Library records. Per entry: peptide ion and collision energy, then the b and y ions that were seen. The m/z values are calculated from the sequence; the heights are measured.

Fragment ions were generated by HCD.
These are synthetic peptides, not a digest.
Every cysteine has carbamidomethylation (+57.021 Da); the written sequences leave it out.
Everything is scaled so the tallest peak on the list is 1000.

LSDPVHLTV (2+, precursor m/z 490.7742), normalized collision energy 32
110.071 | 345 [imm(H)]
118.086 | 179 [y1]
201.123 | 694 [b2]
219.134 | 223 [y2]
316.150 | 144 [b3]
325.169 | 50 [b6^2]
332.218 | 27 [y3]
333.203 | 122 [y6^2]
381.711 | 46 [b7^2]
390.716 | 26 [y7^2]
413.203 | 21 [b4]
432.235 | 20 [b8^2]
469.277 | 912 [y4]
512.271 | 33 [b5]
568.345 | 76 [y5]
649.330 | 674 [b6]
665.398 | 1000 [y6]
762.414 | 153 [b7]
780.425 | 465 [y7]
863.462 | 40 [b8]
867.457 | 575 [y8]

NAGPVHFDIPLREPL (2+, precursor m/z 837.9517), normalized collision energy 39
132.102 | 69 [y1]
186.087 | 291 [b2]
229.155 | 268 [y2]
243.109 | 94 [b3]
514.298 | 94 [y4]
576.289 | 71 [b6]
618.840 | 143 [y10^2]
627.382 | 67 [y5]
723.357 | 52 [b7]
724.435 | 754 [y6]
837.519 | 1000 [y7]
838.384 | 104 [b8]
951.468 | 58 [b9]
952.546 | 387 [y8]
1099.615 | 607 [y9]
1236.674 | 376 [y10]
1335.742 | 127 [y11]
1489.816 | 54 [y13]

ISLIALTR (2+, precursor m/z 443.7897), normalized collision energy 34
175.119 | 177 [y1]
201.123 | 313 [b2]
276.167 | 69 [y2]
287.190 | 12 [y5^2]
314.207 | 101 [b3]
343.732 | 1 [y6^2]
389.251 | 176 [y3]
427.292 | 5 [b4]
460.288 | 1000 [y4]
498.329 | 12 [b5]
573.372 | 794 [y5]
686.456 | 653 [y6]
773.488 | 956 [y7]

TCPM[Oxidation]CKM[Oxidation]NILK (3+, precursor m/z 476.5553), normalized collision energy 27
147.113 | 41 [y1]
260.197 | 33 [y2]
262.086 | 170 [b2]
373.281 | 3 [y3]
397.653 | 5 [b6^2]
461.746 | 10 [y7^2]
487.324 | 6 [y4]
528.193 | 7 [b8^2]
535.264 | 35 [y8^2]
583.790 | 1000 [y9^2]
634.359 | 11 [y5]
663.805 | 58 [y10^2]
762.454 | 7 [y6]
794.299 | 6 [b6]
922.485 | 24 [y7]
1069.520 | 4 [y8]

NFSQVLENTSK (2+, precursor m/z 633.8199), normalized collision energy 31
147.113 | 644 [y1]
234.145 | 86 [y2]
262.119 | 618 [b2]
335.193 | 92 [y3]
346.185 | 32 [y6^2]
349.151 | 114 [b3]
449.235 | 258 [y4]
477.209 | 34 [b4]
576.278 | 68 [b5]
578.278 | 312 [y5]
691.362 | 704 [y6]
790.430 | 606 [y7]
918.489 | 286 [y8]
1005.521 | 1000 [y9]

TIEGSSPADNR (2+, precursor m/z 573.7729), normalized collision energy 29
175.119 | 21 [y1]
215.139 | 396 [b2]
286.643 | 83 [y5^2]
289.162 | 210 [y2]
330.159 | 19 [y6^2]
344.182 | 63 [b3]
401.203 | 15 [b4]
404.189 | 29 [y3]
466.707 | 30 [y9^2]
475.226 | 29 [y4]
488.235 | 8 [b5]
523.249 | 12 [y10^2]
572.279 | 354 [y5]
575.267 | 3 [b6]
659.311 | 168 [y6]
746.343 | 116 [y7]
803.364 | 464 [y8]
932.407 | 1000 [y9]
1045.491 | 2 [y10]

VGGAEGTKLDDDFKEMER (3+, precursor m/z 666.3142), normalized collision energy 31
157.097 | 188 [b2]
175.119 | 270 [y1]
214.119 | 276 [b3]
285.156 | 87 [b4]
346.673 | 126 [y5^2]
414.198 | 47 [b5]
420.208 | 585 [y6^2]
435.202 | 177 [y3]
477.721 | 113 [y7^2]
535.235 | 128 [y8^2]
564.245 | 445 [y4]
572.267 | 96 [b7]
649.290 | 135 [y10^2]
692.340 | 241 [y5]
700.362 | 46 [b8]
713.338 | 221 [y11^2]
763.861 | 139 [y12^2]
792.372 | 504 [y13^2]
839.408 | 193 [y6]
856.893 | 273 [y14^2]
892.412 | 115 [y15^2]
920.923 | 320 [y16^2]
928.473 | 54 [b10]
949.433 | 1000 [y17^2]
954.435 | 96 [y7]
1043.500 | 67 [b11]
1069.462 | 119 [y8]
1158.527 | 207 [b12]
1184.489 | 193 [y9]
1297.573 | 164 [y10]